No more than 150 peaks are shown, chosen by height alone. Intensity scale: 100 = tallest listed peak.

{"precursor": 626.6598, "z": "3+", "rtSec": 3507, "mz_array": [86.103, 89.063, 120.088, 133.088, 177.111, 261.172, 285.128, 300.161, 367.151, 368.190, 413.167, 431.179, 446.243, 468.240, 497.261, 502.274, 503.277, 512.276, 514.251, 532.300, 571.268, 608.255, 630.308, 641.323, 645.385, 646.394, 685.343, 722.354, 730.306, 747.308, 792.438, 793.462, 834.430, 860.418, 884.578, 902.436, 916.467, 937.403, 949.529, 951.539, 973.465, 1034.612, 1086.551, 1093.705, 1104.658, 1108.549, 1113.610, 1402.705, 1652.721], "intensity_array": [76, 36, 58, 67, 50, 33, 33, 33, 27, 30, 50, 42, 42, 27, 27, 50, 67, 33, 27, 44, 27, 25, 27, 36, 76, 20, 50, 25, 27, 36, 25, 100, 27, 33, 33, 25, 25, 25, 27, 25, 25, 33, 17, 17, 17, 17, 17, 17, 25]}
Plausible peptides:
1. ESVDESVVGAIFLNALSK (probable, 90%)
Mods: none
Bond coverage: 5 of 17
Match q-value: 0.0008
Fragment matches: y5 (532.30) | y6 (645.39) | b4 (431.18) | b10 (973.47) | b11 (1086.55) | b4-H2O (413.17)

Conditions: Experimental condition: organism: Helicobacter pylori. Digestion was done with trypsin.